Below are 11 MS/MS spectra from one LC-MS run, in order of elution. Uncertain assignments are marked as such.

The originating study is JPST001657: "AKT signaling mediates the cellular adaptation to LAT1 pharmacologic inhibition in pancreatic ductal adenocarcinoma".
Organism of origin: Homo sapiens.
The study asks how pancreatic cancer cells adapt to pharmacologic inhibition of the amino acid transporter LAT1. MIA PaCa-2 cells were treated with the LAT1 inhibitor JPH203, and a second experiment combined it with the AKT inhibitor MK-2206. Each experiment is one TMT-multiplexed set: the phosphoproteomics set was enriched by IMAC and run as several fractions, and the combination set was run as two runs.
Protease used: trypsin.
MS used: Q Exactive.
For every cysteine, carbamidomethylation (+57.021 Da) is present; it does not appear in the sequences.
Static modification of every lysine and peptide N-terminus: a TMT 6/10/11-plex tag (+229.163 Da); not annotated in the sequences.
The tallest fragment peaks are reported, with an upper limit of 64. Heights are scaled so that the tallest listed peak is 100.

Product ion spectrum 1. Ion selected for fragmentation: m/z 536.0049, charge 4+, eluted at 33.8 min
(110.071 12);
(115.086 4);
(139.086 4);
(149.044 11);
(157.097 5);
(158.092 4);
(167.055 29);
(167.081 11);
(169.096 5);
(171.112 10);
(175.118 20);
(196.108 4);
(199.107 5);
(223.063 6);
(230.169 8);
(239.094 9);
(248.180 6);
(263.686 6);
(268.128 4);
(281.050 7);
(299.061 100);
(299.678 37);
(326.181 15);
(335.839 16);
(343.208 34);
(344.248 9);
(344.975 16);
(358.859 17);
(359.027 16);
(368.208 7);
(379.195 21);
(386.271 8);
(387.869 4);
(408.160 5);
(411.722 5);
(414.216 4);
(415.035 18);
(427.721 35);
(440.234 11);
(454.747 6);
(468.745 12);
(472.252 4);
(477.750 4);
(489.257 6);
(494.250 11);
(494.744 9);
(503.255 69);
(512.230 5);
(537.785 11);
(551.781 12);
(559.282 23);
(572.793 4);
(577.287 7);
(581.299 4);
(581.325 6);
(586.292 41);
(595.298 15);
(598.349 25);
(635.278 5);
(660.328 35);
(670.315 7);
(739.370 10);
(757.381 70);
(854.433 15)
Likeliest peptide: RPDHSGGS[Phospho]PSPPTSEPAR
Estimated confidence: probable
Formula: C83[13C]4H139N27[15N]O33P; Error: +0.2 ppm; Source protein: Smad nuclear-interacting protein 1 (SNIP1, Q8TAD8)
Ions assigned:
imm H 110.071
y1-NH3 158.092
int. PA 169.096
int. PT-CO 171.112
y1 175.118
int. PT 199.107
whole tag 230.169
b3++ 299.678
y3-NH3 326.181
y3 343.208
b4++ 368.208
y7++ 379.195
b1 386.271
b5++ 411.722
y8++ 427.721
b6++ 440.234
b7++ 468.745
y4 472.252
b8-H3PO4++ 503.255
int. PPTSE 512.230
b9-H3PO4++ 551.781
y5 559.282
b3-NH3 581.325
b10-H3PO4++ 595.298
b3 598.349
b10-H2O++ 635.278
y6 660.328
y7-H2O 739.370
y7 757.381
y8 854.433

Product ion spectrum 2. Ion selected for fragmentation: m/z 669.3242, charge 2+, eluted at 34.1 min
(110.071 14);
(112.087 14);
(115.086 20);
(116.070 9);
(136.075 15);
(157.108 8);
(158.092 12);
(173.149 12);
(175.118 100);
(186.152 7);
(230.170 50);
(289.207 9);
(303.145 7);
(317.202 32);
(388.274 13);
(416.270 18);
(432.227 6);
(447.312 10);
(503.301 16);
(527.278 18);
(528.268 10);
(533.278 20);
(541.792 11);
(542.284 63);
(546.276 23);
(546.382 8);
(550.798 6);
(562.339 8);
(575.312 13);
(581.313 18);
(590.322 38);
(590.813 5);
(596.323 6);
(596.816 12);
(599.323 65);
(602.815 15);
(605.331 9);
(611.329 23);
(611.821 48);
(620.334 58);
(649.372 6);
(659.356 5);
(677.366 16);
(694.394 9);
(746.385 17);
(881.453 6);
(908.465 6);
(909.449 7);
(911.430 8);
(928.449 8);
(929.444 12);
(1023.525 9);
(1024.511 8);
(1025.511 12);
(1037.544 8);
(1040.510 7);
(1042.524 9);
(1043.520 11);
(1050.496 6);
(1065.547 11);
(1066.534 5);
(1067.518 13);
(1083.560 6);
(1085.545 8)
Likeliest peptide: SVSSSS[Phospho]YRR
Estimated confidence: favoured
Next best: SVSSS[Phospho]SYRR (outside chance); SVSS[Phospho]SSYRR (outside chance)
Localization is not certain.
Source protein: Vimentin (VIM, P08670)
Ions assigned for the leading candidate:
imm R-NH3 112.087
imm Y 136.075
y1-H2O 157.108
y1-NH3 158.092
y1 175.118
whole tag 230.170
a1 289.207
b1 317.202
a2 388.274
b2 416.270
b3 503.301
b8-H3PO4++ 533.278
precursor-H3PO4++ 620.334
a5 649.372
b5-H2O 659.356
b5 677.366
b6-H3PO4 746.385
b7-H3PO4 909.449
b8-H3PO4 1065.547

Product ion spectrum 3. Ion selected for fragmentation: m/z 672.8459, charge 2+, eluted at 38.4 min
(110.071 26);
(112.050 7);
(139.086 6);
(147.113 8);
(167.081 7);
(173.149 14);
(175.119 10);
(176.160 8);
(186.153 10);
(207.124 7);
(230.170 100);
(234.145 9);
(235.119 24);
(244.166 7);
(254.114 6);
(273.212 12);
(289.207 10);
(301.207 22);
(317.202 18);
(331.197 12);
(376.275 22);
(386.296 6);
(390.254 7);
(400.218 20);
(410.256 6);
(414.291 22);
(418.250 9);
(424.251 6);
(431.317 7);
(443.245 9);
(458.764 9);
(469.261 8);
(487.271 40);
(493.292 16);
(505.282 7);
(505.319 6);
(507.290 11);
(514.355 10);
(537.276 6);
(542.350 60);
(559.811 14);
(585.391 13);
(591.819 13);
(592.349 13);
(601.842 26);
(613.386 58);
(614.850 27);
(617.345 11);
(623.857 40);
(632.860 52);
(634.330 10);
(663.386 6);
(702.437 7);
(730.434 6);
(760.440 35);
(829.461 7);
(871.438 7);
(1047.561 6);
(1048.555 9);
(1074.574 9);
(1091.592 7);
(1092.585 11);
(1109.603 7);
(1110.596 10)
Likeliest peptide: STS[Phospho]PASEK
Estimated confidence: secure
Formula: C48[13C]8H96N11[15N]2O22P; Error: +2.4 ppm; Source protein: MYND-type zinc finger-containing chromatin reader ZMYND8 (ZMYND8, Q9ULU4)
Ions assigned:
whole tag 230.170
a1 289.207
b1 317.202
y1 376.275
a2 390.254
b2 418.250
b3-H3PO4 487.271
y2 505.319
y3 592.349
precursor-H3PO4++ 623.857
y4 663.386
y5 760.440
y6-H3PO4 829.461
b7-H3PO4 871.438

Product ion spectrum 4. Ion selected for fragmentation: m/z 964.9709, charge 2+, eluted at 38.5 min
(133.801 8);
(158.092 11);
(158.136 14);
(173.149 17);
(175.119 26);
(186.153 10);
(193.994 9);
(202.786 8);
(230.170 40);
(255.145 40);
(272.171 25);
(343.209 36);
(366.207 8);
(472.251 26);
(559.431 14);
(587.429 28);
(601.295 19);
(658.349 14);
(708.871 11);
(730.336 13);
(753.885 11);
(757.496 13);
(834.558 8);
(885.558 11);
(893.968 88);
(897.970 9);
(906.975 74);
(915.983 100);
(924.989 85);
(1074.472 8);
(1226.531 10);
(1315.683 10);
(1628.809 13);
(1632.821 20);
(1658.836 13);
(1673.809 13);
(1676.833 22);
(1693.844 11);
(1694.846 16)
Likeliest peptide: KTS[Phospho]QSEEEEAPR
Estimated confidence: favoured
Next best: KT[Phospho]SQSEEEEAPR (outside chance)
Localization is not certain.
Source protein: [F-actin]-monooxygenase MICAL3 (MICAL3, Q7RTP6)
Ions assigned for the leading candidate:
y1-NH3 158.092
y1 175.119
whole tag 230.170
y2-NH3 255.145
y2 272.171
y3 343.209
y4 472.251
a1 559.431
b1 587.429
y5 601.295
y6 730.336
b3-H3PO4 757.496
b4-H3PO4 885.558
precursor-H3PO4++ 915.983
y9 1074.472

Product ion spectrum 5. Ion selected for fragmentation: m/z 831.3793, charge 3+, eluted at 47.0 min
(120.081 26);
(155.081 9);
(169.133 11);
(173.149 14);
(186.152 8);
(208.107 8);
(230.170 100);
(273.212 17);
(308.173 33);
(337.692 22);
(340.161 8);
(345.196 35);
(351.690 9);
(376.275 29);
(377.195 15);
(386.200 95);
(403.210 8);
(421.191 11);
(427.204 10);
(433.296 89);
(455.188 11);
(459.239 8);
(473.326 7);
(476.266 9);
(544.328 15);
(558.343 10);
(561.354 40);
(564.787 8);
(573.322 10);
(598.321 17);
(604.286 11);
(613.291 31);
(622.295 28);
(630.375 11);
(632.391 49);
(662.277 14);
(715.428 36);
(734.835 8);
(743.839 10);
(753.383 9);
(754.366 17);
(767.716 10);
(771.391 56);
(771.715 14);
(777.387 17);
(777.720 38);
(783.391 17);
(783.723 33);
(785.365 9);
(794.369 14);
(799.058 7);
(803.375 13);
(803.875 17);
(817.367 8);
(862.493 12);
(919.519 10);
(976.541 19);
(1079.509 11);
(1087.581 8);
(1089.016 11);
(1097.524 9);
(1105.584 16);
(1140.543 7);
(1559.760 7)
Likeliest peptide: DGGRSS[Phospho]PGGQDEGGFM[Oxidation]AQGK
Estimated confidence: probable
Formula: C93[13C]8H161N28[15N]2O39PS; Error: -1.8 ppm; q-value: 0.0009; Source protein: Paxillin (PXN, P49023)
Ions assigned:
imm F 120.081
int. PG 155.081
whole tag 230.170
b4++ 308.173
int. PGGQ 340.161
b1 345.196
b5++ 351.690
y1 376.275
b6-H3PO4++ 386.200
y2 433.296
int. PGGQD 455.188
b3 459.239
y3-NH3 544.328
y3 561.354
b11-H3PO4++ 613.291
y4 632.391
b11++ 662.277
y5-CH4SO 715.428
b14-H3PO4++ 734.835
b6-H3PO4 771.391
y14-H2O++ 803.375
y14-NH3++ 803.875
y6-CH4SO 862.493
y7-CH4SO 919.519
y8-CH4SO 976.541
y9-CH4SO 1105.584
y14-CH4SO 1559.760

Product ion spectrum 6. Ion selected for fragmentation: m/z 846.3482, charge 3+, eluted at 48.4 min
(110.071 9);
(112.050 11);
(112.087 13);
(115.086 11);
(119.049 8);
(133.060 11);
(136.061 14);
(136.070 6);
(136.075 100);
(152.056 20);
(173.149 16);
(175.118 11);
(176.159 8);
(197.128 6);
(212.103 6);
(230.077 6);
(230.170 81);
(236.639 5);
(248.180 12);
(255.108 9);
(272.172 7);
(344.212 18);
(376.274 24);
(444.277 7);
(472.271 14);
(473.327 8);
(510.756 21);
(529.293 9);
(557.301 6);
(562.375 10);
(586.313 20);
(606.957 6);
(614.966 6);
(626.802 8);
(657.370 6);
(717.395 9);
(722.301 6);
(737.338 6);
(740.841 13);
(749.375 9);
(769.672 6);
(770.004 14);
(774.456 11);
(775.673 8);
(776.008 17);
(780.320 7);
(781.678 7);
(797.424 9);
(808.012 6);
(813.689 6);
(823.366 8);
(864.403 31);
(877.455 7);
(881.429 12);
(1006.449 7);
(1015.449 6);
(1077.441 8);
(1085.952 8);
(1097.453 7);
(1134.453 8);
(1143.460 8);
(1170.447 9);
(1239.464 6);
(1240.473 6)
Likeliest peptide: NQGGYDRYS[Phospho]GGNYRDNYDN
Estimated confidence: probable
Formula: C100[13C]4H147N31[15N]O41P; Error: -0.6 ppm; Source protein: RNA-binding protein 3 (RBM3, P98179)
Ions assigned:
imm R-NH3 112.087
y1 133.060
imm Y 136.075
y2-H2O 230.077
whole tag 230.170
b1 344.212
a2 444.277
b2 472.271
b7++ 510.756
b3 529.293
b4 586.313
b9-H3PO4++ 626.802
b12-H3PO4++ 740.841
b5 749.375
precursor-H3PO4+++ 813.689
b6 864.403
y10-NH3 1170.447

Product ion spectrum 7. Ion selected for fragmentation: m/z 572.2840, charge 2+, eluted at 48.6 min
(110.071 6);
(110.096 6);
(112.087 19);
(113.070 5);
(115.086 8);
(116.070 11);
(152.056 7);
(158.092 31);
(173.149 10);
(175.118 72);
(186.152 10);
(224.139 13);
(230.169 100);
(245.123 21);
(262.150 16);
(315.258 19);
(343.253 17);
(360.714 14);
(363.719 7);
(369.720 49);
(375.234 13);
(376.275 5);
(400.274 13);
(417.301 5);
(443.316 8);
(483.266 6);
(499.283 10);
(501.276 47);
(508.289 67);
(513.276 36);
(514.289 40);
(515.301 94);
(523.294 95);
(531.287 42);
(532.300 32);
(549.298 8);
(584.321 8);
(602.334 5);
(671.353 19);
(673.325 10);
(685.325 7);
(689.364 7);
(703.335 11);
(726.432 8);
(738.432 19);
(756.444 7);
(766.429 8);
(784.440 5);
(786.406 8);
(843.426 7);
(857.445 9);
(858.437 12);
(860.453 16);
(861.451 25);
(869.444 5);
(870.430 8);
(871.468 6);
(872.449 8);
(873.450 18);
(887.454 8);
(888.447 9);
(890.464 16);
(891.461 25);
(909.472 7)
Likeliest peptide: LGDSS[Phospho]LSR
Estimated confidence: probable
Formula: C41[13C]4H80N12[15N]O19P; Error: -0.1 ppm; Source protein: Eukaryotic translation initiation factor 3 subunit A (EIF3A, Q14152)
Ions assigned:
imm R-NH3 112.087
y1-NH3 158.092
y1 175.118
whole tag 230.169
y2-NH3 245.123
y2 262.150
a1 315.258
b1 343.253
y3 375.234
b2 400.274
b3 515.301
precursor-H3PO4++ 523.294
y5-H3PO4 531.287
b4-H2O 584.321
b4 602.334
b5-H3PO4 671.353
y7-H3PO4 703.335
b6-H3PO4 784.440
b7-H3PO4 871.468

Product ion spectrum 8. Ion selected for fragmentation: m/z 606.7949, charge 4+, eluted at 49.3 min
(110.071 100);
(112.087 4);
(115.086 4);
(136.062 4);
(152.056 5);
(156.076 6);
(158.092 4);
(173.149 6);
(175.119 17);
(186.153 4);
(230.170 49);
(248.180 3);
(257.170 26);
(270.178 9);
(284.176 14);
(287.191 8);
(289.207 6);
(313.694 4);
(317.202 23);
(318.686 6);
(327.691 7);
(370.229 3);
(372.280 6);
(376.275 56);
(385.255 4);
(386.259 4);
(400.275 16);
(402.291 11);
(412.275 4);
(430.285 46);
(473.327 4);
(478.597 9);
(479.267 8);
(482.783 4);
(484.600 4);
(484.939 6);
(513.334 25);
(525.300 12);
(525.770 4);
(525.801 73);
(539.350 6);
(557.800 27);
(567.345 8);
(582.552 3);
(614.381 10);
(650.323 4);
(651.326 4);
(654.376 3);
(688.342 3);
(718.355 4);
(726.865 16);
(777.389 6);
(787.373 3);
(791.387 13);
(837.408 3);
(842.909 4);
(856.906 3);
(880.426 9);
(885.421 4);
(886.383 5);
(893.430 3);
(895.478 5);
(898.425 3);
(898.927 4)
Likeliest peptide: SLHSVS[Phospho]EERTDEMTHK
Estimated confidence: favoured
Next best: SLHSVSEERT[Phospho]DEMTHK (outside chance)
Localization is not certain.
Source protein: Protein ELYS (AHCTF1, Q8WYP5)
Ions assigned for the leading candidate:
imm H 110.071
imm R-NH3 112.087
whole tag 230.170
y2++ 257.170
b3++ 284.176
a1 289.207
b1 317.202
b4-H2O++ 318.686
b4++ 327.691
y1 376.275
a2 402.291
b2-H2O 412.275
b2 430.285
y2 513.334
a3 539.350
b3 567.345
y3 614.381
b4 654.376
y9++ 688.342
b11-H3PO4++ 726.865
y11-H3PO4++ 787.373
b12-H3PO4++ 791.387
b13-H3PO4++ 856.906
y13-H3PO4++ 880.426

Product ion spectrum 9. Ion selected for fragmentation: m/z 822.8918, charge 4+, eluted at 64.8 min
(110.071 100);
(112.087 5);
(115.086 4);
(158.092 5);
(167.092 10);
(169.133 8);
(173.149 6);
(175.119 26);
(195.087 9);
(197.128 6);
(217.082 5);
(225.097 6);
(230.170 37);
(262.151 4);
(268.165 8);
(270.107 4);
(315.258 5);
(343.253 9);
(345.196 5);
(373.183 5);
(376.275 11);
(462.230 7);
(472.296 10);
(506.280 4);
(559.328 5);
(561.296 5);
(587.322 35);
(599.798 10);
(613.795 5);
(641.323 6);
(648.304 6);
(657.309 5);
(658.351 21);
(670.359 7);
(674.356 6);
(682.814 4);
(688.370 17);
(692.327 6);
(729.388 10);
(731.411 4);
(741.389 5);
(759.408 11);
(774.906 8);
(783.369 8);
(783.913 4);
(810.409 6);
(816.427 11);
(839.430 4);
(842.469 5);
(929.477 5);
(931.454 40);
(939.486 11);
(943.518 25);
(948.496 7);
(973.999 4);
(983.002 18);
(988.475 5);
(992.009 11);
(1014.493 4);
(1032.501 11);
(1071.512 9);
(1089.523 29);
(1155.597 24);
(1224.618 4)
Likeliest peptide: LEDTAGDTGHSSLEAPRS[Phospho]PDTLAPVASER
Estimated confidence: secure
Formula: C131[13C]4H220N38[15N]O54P; Error: -3.9 ppm; Source protein: CBP80/20-dependent translation initiation factor (CTIF, O43310)
Ions assigned:
imm H 110.071
imm R-NH3 112.087
y1-NH3 158.092
int. GH-CO 167.092
int. PV-CO 169.133
y1 175.119
int. GH 195.087
int. PV 197.128
int. DT 217.082
int. HS 225.097
whole tag 230.170
int. APV 268.165
a1 315.258
b1 343.253
y3-H2O 373.183
y4 462.230
b2 472.296
a3 559.328
y5 561.296
b3 587.322
b10++ 613.795
y6-NH3 641.323
b11-H2O++ 648.304
b11++ 657.309
y6 658.351
b4-H2O 670.359
b4 688.370
y7 729.388
a5 731.411
b5-H2O 741.389
b5 759.408
y15-H3PO4++ 774.906
b6 816.427
y16-H3PO4++ 839.430
y8 842.469
b7 931.454
y18-H3PO4++ 939.486
y9 943.518
y19-H3PO4++ 983.002
y18++ 988.475
b8-H2O 1014.493
b8 1032.501
b9-H2O 1071.512
b9 1089.523
y11 1155.597
y12-H3PO4 1224.618

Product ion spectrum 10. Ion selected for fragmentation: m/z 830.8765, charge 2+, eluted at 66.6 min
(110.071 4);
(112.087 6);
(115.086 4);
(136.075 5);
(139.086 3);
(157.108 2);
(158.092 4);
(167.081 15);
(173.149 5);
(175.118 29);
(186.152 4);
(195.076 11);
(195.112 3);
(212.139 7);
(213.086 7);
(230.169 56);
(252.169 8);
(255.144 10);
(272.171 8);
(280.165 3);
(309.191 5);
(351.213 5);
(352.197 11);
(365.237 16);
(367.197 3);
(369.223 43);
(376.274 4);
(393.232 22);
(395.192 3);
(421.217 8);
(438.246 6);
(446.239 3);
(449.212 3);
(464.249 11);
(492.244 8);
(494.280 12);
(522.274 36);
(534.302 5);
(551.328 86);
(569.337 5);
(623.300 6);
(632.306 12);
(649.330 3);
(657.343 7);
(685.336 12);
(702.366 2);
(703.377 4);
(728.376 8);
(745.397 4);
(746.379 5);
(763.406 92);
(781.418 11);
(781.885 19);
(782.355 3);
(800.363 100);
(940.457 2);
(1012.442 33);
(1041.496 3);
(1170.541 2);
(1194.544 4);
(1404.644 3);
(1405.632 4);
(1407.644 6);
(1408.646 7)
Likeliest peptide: YEYDPDIS[Phospho]PPR
Estimated confidence: secure
Formula: C69[13C]4H107N15[15N]O26P; Error: -0.0 ppm; Source protein: BUD13 homolog (BUD13, Q9BRD0)
Ions assigned:
imm R-NH3 112.087
imm Y 136.075
y1-H2O 157.108
y1-NH3 158.092
y1 175.118
int. PP 195.112
int. DP 213.086
whole tag 230.169
y2-NH3 255.144
y2 272.171
y3-H2O 351.213
y3-NH3 352.197
a1 365.237
y3 369.223
b1 393.232
y4-H3PO4 438.246
a2 494.280
b2 522.274
y5-H3PO4 551.328
a3 657.343
b3 685.336
y7-H3PO4 763.406
precursor-H3PO4++ 781.885
b4-H2O 782.355
b4 800.363
b6 1012.442
y9-H3PO4 1041.496
y10-H3PO4 1170.541
b8-H3PO4 1194.544

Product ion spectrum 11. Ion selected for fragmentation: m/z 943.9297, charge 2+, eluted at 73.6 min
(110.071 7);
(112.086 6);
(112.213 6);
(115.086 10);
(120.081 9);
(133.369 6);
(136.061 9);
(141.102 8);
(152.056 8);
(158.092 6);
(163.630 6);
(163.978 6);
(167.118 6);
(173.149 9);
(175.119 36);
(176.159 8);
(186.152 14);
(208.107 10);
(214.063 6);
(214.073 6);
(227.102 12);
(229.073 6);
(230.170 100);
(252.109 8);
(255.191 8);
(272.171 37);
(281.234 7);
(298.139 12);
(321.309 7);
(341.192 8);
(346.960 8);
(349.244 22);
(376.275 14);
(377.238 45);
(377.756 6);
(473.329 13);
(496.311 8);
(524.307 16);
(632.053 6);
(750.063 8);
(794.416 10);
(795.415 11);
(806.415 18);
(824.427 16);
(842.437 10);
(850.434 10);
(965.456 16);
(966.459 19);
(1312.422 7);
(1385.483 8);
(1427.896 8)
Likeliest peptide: FFPNDDPEAVSS[Phospho]PR
Estimated confidence: probable
Formula: C78[13C]4H121N19[15N]O29P; Error: -0.1 ppm; Source protein: Ribosomal protein S6 kinase delta-1 (RPS6KC1, Q96S38)
Ions assigned:
imm R-NH3 112.086
imm F 120.081
y1-NH3 158.092
y1 175.119
whole tag 230.170
y2 272.171
int. PEA 298.139
y3-H3PO4 341.192
a1 349.244
b1 377.238
a2 496.311
b2 524.307
y8-H3PO4 824.427
b5 850.434
b6 965.456